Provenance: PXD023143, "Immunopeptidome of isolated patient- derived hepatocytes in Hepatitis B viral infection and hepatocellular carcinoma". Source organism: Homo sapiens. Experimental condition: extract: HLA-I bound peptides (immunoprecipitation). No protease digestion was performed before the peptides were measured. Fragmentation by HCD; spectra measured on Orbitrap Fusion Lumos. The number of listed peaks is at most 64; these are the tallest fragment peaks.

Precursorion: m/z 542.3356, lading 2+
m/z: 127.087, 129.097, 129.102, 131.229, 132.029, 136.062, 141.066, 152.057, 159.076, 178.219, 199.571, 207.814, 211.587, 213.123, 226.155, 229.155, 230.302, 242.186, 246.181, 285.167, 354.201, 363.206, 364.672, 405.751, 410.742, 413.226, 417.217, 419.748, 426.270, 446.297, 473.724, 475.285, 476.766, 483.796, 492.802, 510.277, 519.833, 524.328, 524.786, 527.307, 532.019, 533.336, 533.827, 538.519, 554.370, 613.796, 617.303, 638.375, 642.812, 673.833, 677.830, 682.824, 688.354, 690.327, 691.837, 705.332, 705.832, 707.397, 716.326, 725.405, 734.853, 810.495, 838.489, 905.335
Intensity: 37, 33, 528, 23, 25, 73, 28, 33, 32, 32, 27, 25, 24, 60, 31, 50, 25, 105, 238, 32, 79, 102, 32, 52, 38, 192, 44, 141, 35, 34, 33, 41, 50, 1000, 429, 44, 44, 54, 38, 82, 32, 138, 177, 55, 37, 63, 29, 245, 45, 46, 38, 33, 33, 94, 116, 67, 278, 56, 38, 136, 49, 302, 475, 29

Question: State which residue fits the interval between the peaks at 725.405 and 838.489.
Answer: The observed gap, 113.084, agrees with the residue mass of leucine or isoleucine (L/I), 113.084.

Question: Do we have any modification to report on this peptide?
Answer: No modification to report.

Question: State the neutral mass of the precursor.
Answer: Mass (neutral) 1082.657 Da, computed as (m/z − 1.00728) × 2.

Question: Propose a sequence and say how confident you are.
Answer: RQQPKSLKV [0.99]

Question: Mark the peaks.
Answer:
  226.155 int. PK
  229.155 y2-NH3
  242.186 int. LK
  246.181 y2
  285.167 b2
  354.201 b6-H2O++
  363.206 b6++
  410.742 b7-H2O++
  413.226 b3
  419.748 b7++
  426.270 int. PKSL
  446.297 y4
  475.285 b8-NH3++
  483.796 b8++
  510.277 b4
  533.827 precursor-NH3++
  554.370 int. PKSLK
  638.375 b5
  707.397 b6-H2O
  725.405 b6
  810.495 a7
  838.489 b7

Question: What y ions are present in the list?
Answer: y2 and y4.

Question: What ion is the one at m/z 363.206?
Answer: m/z 363.206 is b6++: the first 6 residues (RQQPKS), charge 2+.

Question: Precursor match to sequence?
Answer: The calculated m/z is 542.3353, so the error is +0.6 ppm.

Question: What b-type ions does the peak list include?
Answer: b2, b3, b4, b5, b6, b7 and b8.